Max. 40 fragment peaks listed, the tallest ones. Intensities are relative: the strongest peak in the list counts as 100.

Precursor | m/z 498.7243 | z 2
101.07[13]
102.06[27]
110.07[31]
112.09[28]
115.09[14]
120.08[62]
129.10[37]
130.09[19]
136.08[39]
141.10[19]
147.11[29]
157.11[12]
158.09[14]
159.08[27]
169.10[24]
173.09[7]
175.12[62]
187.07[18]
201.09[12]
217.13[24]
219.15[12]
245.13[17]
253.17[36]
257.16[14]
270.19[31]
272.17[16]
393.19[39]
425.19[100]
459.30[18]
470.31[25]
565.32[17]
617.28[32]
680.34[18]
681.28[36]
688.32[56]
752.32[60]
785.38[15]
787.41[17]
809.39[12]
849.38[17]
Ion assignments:
y1 +R	175.12
y6	681.28
y7 +A	752.32
y8 +P	849.38
y8++	425.19
b2 +FP	245.13
y1-H2O	157.11
y1-NH3	158.09
y6-CH4SO	617.28
y7-CH4SO	688.32
y8-CH4SO	785.38
y8-CH4SO++	393.19
a2	217.13
immonium R-NH3	112.09
immonium F	120.08
Suggested sequence: FPAGM(ox)NMGR, 60% or FPAGMNM(ox)GR, 35%
Measured neutral mass: 995.434 Da

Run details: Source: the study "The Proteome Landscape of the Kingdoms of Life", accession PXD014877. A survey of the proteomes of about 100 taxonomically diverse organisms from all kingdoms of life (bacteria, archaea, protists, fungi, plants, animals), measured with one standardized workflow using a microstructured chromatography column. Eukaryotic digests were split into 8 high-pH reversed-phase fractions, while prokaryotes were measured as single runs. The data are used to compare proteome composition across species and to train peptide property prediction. Sample details: organism: Gallus gallus; fraction: high-pH fraction 7. The proteins had been digested by trypsin. Acquisition details: instrument Q Exactive, fragmentation HCD.